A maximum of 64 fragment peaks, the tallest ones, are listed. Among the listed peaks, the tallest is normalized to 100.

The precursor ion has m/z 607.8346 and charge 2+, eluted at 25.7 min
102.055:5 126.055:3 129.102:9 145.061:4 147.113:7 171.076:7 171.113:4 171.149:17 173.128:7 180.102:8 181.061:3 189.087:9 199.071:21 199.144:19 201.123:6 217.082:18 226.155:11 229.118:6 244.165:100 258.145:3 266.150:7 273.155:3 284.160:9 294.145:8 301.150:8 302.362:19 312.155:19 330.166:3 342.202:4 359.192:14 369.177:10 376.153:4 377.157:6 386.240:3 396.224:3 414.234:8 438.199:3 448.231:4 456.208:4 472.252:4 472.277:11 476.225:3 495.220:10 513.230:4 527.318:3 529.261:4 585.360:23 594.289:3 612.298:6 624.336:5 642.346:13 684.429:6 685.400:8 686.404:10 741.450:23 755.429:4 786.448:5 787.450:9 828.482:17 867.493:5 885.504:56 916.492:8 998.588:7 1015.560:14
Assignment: ESIGSGVIIDPK (prob. 99%)
PTMs: none; Formula: C53H91N13O19; Bond coverage: 10 of 11; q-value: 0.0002; Measured neutral mass: 1213.655 Da; Peptide ends: one end was not made by the enzyme; Residues the ladder does not order: E1-S2
Labelled peaks:
102.055 a1
129.102 y1-H2O
145.061 internal GS
147.113 y1
171.113 internal IG
173.128 internal SI-CO
189.087 a2
199.071 b2-H2O
201.123 internal SI
217.082 b2
226.155 y2-H2O
229.118 internal ID
244.165 y2
258.145 internal SIG
301.150 internal GSGV
312.155 b3-H2O
330.166 b3
342.202 internal IID
359.192 y3
369.177 b4-H2O
456.208 b5-H2O
472.277 y4
513.230 b6-H2O
585.360 y5
612.298 b7-H2O
684.429 y6
741.450 y7
828.482 y8
867.493 y9-H2O
885.504 y9
998.588 y10

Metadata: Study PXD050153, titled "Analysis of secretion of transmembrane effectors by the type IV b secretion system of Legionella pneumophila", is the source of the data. Biological source: Legionella pneumophila. Protease used: trypsin. Tandem mass spectra were obtained on Q Exactive by means of HCD fragmentation.